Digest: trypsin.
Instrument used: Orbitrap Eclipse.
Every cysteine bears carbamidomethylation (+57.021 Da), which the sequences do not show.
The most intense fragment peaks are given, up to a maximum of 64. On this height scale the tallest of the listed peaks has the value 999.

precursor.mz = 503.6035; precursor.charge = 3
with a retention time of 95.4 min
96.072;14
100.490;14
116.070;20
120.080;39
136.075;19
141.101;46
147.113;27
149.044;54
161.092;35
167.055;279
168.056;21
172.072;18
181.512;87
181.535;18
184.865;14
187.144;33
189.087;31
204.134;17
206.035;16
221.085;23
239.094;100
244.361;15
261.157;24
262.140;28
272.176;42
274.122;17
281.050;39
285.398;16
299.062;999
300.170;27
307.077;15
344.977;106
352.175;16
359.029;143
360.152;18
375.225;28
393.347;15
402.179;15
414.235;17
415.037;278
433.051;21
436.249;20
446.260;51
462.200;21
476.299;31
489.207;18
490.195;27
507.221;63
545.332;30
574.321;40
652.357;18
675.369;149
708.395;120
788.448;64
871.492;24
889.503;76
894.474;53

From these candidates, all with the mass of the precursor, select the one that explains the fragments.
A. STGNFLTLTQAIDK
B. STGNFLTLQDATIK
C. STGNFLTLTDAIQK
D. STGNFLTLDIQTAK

A, i.e. STGNFLTLTQAIDK. Matching the b and y ions to the spectrum gives 11 for A, 7 for B, 8 for C and 7 for D.

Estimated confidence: secure
Annotation: 120.080 = immonium F | 147.113 = y1 | 161.092 = a2 | 189.087 = b2 | 262.140 = y2 | 360.152 = b4 | 375.225 = y3 | 414.235 = int(LTQA) | 436.249 = y8-H2O++ | 446.260 = y4 | 489.207 = b5-H2O | 490.195 = b5-NH3 | 507.221 = b5 | 574.321 = y5 | 675.369 = y6 | 788.448 = y7 | 871.492 = y8-H2O | 889.503 = y8